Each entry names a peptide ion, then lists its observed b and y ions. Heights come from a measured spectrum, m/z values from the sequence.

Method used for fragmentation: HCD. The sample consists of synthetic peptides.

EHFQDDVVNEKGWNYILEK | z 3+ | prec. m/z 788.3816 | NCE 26
pic 147.113 intensité 241 y1
pic 267.109 intensité 480 b2
pic 276.155 intensité 100 y2
pic 389.239 intensité 169 y3
pic 414.177 intensité 174 b3
pic 575.816 intensité 82 y9++
pic 640.338 intensité 61 y10++
pic 697.359 intensité 175 y11++
pic 746.893 intensité 60 y12++
pic 772.290 intensité 101 b6
pic 796.428 intensité 73 y13++
pic 849.879 intensité 90 b14++
pic 853.941 intensité 70 y14++
pic 871.358 intensité 128 b7
pic 911.455 intensité 384 y15++
pic 931.411 intensité 51 b15++
pic 970.427 intensité 127 b8
pic 975.484 intensité 481 y16++
pic 1022.531 intensité 428 y8
pic 1049.018 intensité 1000 y17++
pic 1084.469 intensité 95 b9
pic 1150.625 intensité 62 y9
pic 1393.711 intensité 106 y11

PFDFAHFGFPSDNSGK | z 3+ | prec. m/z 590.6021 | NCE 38
pic 147.113 intensité 627 y1
pic 204.134 intensité 423 y2
pic 245.128 intensité 423 b2
pic 291.166 intensité 210 y3
pic 358.164 intensité 308 b6++
pic 360.155 intensité 344 b3
pic 405.209 intensité 275 y4
pic 460.208 intensité 173 b8++
pic 578.261 intensité 240 b5
pic 607.268 intensité 203 y6
pic 704.321 intensité 1000 y7
pic 715.320 intensité 132 b6
pic 851.389 intensité 152 y8
pic 908.411 intensité 327 y9
pic 1055.479 intensité 112 y10

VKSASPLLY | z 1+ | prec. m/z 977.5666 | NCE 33
pic 182.081 intensité 42 y1
pic 228.171 intensité 197 b2
pic 295.165 intensité 411 y2
pic 315.203 intensité 114 b3
pic 386.240 intensité 78 b4
pic 408.249 intensité 52 y3
pic 473.272 intensité 484 b5
pic 505.302 intensité 1000 y4
pic 570.325 intensité 92 b6
pic 592.334 intensité 198 y5
pic 683.409 intensité 392 b7
pic 796.493 intensité 745 b8
pic 878.498 intensité 90 y8

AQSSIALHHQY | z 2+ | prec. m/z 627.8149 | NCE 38
pic 182.081 intensité 41 y1
pic 200.103 intensité 1000 b2
pic 287.135 intensité 153 b3
pic 310.140 intensité 110 y2
pic 349.174 intensité 8 y5++
pic 374.167 intensité 35 b4
pic 384.693 intensité 32 y6++
pic 441.235 intensité 51 y7++
pic 447.199 intensité 904 y3
pic 484.751 intensité 16 y8++
pic 487.251 intensité 22 b5
pic 528.267 intensité 31 y9++
pic 558.288 intensité 14 b6
pic 584.258 intensité 512 y4
pic 592.296 intensité 16 y10++
pic 671.372 intensité 12 b7
pic 697.342 intensité 183 y5
pic 768.379 intensité 405 y6
pic 808.431 intensité 24 b8
pic 881.463 intensité 135 y7
pic 945.490 intensité 26 b9
pic 968.495 intensité 132 y8
pic 1055.527 intensité 391 y9

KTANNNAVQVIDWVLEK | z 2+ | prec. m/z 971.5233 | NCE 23
pic 147.113 intensité 87 y1
pic 276.155 intensité 261 y2
pic 301.187 intensité 38 b3
pic 389.239 intensité 501 y3
pic 488.308 intensité 220 y4
pic 634.833 intensité 69 b12++
pic 674.387 intensité 1000 y5
pic 714.353 intensité 164 b7
pic 727.873 intensité 215 b13++
pic 777.407 intensité 216 b14++
pic 789.414 intensité 331 y6
pic 813.421 intensité 389 b8
pic 833.949 intensité 155 b15++
pic 898.471 intensité 343 b16++
pic 902.498 intensité 275 y7
pic 907.476 intensité 620 y16++
pic 941.480 intensité 70 b9
pic 1001.567 intensité 238 y8
pic 1040.548 intensité 221 b10
pic 1129.625 intensité 421 y9
pic 1153.632 intensité 297 b11
pic 1228.694 intensité 256 y10
pic 1268.659 intensité 699 b12
pic 1299.731 intensité 159 y11
pic 1454.739 intensité 74 b13
pic 1553.807 intensité 236 b14

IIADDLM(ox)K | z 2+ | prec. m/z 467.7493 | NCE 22
pic 147.113 intensité 5 y1
pic 227.175 intensité 313 b2
pic 294.148 intensité 11 y2
pic 298.213 intensité 21 b3
pic 354.665 intensité 4 y6++
pic 407.232 intensité 14 y3
pic 411.207 intensité 29 y7++
pic 413.239 intensité 3 b4
pic 522.259 intensité 25 y4
pic 637.286 intensité 63 y5
pic 708.323 intensité 1000 y6
pic 788.386 intensité 3 b7
pic 821.407 intensité 141 y7

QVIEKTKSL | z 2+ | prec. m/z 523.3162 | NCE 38
pic 132.102 intensité 438 y1
pic 219.134 intensité 723 y2
pic 228.134 intensité 577 b2
pic 288.689 intensité 23 y5++
pic 341.218 intensité 65 b3
pic 347.229 intensité 611 y3
pic 353.211 intensité 119 y6++
pic 409.753 intensité 192 y7++
pic 414.253 intensité 51 b7++
pic 448.277 intensité 621 y4
pic 457.769 intensité 268 b8++
pic 459.287 intensité 49 y8++
pic 576.372 intensité 895 y5
pic 598.356 intensité 29 b5
pic 705.414 intensité 1000 y6
pic 818.498 intensité 858 y7
pic 914.531 intensité 25 b8
pic 917.567 intensité 89 y8

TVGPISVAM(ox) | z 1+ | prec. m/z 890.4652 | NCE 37
pic 166.053 intensité 632 y1
pic 201.123 intensité 218 b2
pic 237.090 intensité 1000 y2
pic 258.145 intensité 336 b3
pic 336.159 intensité 84 y3
pic 355.198 intensité 369 b4
pic 423.191 intensité 116 y4
pic 468.282 intensité 63 b5

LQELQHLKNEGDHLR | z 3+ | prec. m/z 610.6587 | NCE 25
pic 242.150 intensité 249 b2
pic 371.193 intensité 73 b3
pic 420.702 intensité 19 y7++
pic 425.262 intensité 67 y3
pic 484.749 intensité 60 y8++
pic 495.790 intensité 29 b8++
pic 541.291 intensité 26 y9++
pic 597.310 intensité 19 y5
pic 609.821 intensité 88 y10++
pic 617.333 intensité 23 b10++
pic 673.850 intensité 61 y11++
pic 703.357 intensité 59 b12++
pic 726.353 intensité 21 y6
pic 730.392 intensité 175 y12++
pic 794.913 intensité 1000 y13++
pic 840.396 intensité 71 y7
pic 858.942 intensité 173 y14++
pic 862.478 intensité 20 b7
pic 968.491 intensité 24 y8

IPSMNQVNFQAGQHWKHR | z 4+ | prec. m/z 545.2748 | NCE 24
pic 175.119 intensité 16 y1
pic 429.217 intensité 12 b4
pic 432.223 intensité 55 y10+++
pic 470.238 intensité 49 y11+++
pic 474.749 intensité 107 y7++
pic 503.260 intensité 17 y12+++
pic 510.268 intensité 328 y8++
pic 543.260 intensité 21 b5
pic 545.947 intensité 1000 y13+++
pic 574.297 intensité 154 y9++
pic 647.831 intensité 182 y10++
pic 671.318 intensité 218 b6
pic 689.003 intensité 23 y17+++
pic 704.853 intensité 361 y11++
pic 754.387 intensité 43 y12++
pic 770.387 intensité 102 b7
pic 884.429 intensité 90 b8

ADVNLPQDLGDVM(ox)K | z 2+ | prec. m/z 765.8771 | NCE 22
pic 147.113 intensité 14 y1
pic 187.071 intensité 7 b2
pic 286.140 intensité 34 b3
pic 294.148 intensité 26 y2
pic 393.217 intensité 21 y3
pic 400.183 intensité 122 b4
pic 508.244 intensité 16 y4
pic 509.747 intensité 82 y9++
pic 513.267 intensité 396 b5
pic 565.265 intensité 85 y5
pic 566.289 intensité 37 y10++
pic 610.320 intensité 6 b6
pic 623.311 intensité 41 y11++
pic 672.845 intensité 58 y12++
pic 678.349 intensité 25 y6
pic 738.378 intensité 9 b7
pic 793.376 intensité 33 y7
pic 853.405 intensité 10 b8
pic 921.435 intensité 20 y8
pic 966.489 intensité 34 b9
pic 1018.487 intensité 1000 y9
pic 1023.511 intensité 8 b10
pic 1131.571 intensité 74 y10
pic 1138.537 intensité 11 b11
pic 1237.606 intensité 10 b12
pic 1245.614 intensité 49 y11
pic 1384.641 intensité 12 b13

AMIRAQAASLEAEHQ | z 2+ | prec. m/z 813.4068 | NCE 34
pic 147.076 intensité 699 y1
pic 284.135 intensité 952 y2
pic 413.178 intensité 147 y3
pic 450.740 intensité 223 b9++
pic 484.215 intensité 214 y4
pic 507.282 intensité 153 b10++
pic 613.258 intensité 100 y5
pic 740.372 intensité 214 b14++
pic 900.472 intensité 394 b9
pic 1142.599 intensité 317 b11
pic 1342.678 intensité 1000 b13

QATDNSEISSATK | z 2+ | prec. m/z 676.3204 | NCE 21
pic 147.113 intensité 157 y1
pic 200.103 intensité 510 b2
pic 248.160 intensité 228 y2
pic 301.151 intensité 85 b3
pic 319.198 intensité 157 y3
pic 406.230 intensité 322 y4
pic 416.178 intensité 89 b4
pic 468.735 intensité 13 y9++
pic 493.262 intensité 1000 y5
pic 526.249 intensité 54 y10++
pic 530.221 intensité 53 b5
pic 576.773 intensité 375 y11++
pic 606.346 intensité 529 y6
pic 612.291 intensité 39 y12++
pic 617.253 intensité 13 b6
pic 735.388 intensité 375 y7
pic 746.295 intensité 36 b7
pic 822.420 intensité 563 y8
pic 859.379 intensité 51 b8
pic 936.463 intensité 380 y9
pic 946.411 intensité 35 b9
pic 1051.490 intensité 305 y10
pic 1104.480 intensité 24 b11
pic 1152.538 intensité 723 y11
pic 1205.528 intensité 33 b12
pic 1223.575 intensité 68 y12

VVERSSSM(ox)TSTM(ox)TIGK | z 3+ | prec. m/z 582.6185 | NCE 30
pic 147.113 intensité 80 y1
pic 199.144 intensité 304 b2
pic 204.134 intensité 336 y2
pic 317.218 intensité 48 y3
pic 565.301 intensité 63 y5
pic 658.352 intensité 138 b6
pic 666.349 intensité 300 y6
pic 709.834 intensité 66 y13++
pic 745.384 intensité 302 b7
pic 753.381 intensité 336 y7
pic 774.356 intensité 1000 y14++
pic 823.890 intensité 523 y15++
pic 854.429 intensité 375 y8
pic 892.419 intensité 175 b8